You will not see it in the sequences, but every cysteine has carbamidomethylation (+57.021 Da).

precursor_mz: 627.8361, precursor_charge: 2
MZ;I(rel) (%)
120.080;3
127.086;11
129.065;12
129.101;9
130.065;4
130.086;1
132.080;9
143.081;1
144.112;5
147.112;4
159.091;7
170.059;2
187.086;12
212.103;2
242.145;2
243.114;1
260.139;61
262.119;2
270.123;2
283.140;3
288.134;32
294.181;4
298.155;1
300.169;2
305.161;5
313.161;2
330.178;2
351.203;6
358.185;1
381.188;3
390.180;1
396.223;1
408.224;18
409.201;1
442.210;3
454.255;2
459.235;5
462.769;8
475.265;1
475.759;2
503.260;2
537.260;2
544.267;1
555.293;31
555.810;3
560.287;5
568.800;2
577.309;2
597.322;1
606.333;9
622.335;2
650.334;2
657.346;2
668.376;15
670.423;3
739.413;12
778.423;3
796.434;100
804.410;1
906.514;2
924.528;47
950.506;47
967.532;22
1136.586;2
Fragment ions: 147.112 is y1; 294.181 is y2; 351.203 is y3; 408.224 is y4; 555.293 is y5; 668.376 is y6; 739.413 is y7; 796.434 is y8; 967.532 is y9; 577.309 is y10^2+; 288.134 is b2; 459.235 is b3; 129.101 is y1-H2O; 130.086 is y1-NH3; 950.506 is y9-NH3; 475.759 is y9-NH3^2+; 1136.586 is y10-NH3; 568.800 is y10-NH3^2+; 270.123 is b2-H2O; 442.210 is b3-NH3; 260.139 is a2; 129.065 is internal-GA; 262.119 is internal-FGG; 300.169 is internal-K(+43.01)GA; 358.185 is internal-WK(+43.01); 120.080 is immonium F; 159.091 is immonium W
Proposed sequence: TWK(+43.01)GAIFGGFK [probable]
Mods: carbamylation on K3
Chemical formula: C61H87N15O14
Explained intensity: 71%
Precursor neutral mass: 1253.658 Da

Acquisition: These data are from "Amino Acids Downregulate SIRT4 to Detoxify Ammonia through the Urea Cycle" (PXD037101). Species sampled: Mus musculus. Sample conditions: material: liver; extract: carbamyl-lysine peptide immunoenrichment. Proteins were proteolysed with trypsin. Spectra from Orbitrap Fusion Lumos, fragmentation method HCD.